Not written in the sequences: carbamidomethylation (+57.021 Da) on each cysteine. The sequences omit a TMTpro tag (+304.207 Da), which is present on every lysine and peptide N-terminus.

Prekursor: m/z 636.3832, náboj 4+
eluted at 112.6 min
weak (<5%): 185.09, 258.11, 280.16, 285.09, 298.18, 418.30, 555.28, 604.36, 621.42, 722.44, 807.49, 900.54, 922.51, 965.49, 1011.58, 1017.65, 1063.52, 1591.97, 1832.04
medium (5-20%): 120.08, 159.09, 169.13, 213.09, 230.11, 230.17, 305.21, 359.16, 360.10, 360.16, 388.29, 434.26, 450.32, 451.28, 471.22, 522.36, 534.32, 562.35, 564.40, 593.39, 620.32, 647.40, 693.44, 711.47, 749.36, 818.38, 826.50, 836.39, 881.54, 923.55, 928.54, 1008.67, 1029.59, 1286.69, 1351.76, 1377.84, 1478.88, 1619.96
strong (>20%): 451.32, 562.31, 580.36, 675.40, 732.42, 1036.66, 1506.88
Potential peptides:
1) GIEKPPFELPDFIK, probability 0.98
PTMs: only the fixed ones; Molecular formula: C103[13C]21H195N19[15N]6O30; Protein match: Splicing factor 3B subunit 2 (Sf3b2, Q3UJB0); Taxon: Mus musculus; Precursor neutral mass: 2541.504 Da; Order not fixed by the main ion series: G1-E3, P5-F7
Matched peaks: 451.32 [y1] | 1036.66 [b4] | 1506.88 [b8] | 120.08 [imm F] | 564.40 [y2] | 923.55 [y5] | 305.21 [intact tag] | 471.22 [internal PPFE] | 1377.84 [b7] | 1619.96 [b9] | 711.47 [y3] | 360.16 [internal PDF] | 826.50 [y4] | 1008.67 [a4] | 1478.88 [a8] | 604.36 [b3] | 1832.04 [b11] | 1591.97 [a9]
Likely also present: EADESLNFEEQILEAAK/4 at m/z 636.84, with 522.36 [y2] | 593.39 [y3] | 620.32 [b3] | 722.44 [y4] | 749.36 [b4] | 836.39 [b5] | 1063.52 [b7]

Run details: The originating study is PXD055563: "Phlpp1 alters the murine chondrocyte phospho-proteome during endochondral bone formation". The sample under study is from Mus musculus. The sample: material: chondrocytes; extract: total protein (unenriched); fraction: 01. The peptides come from proteins digested with trypsin. These spectra were measured on Orbitrap Fusion Lumos.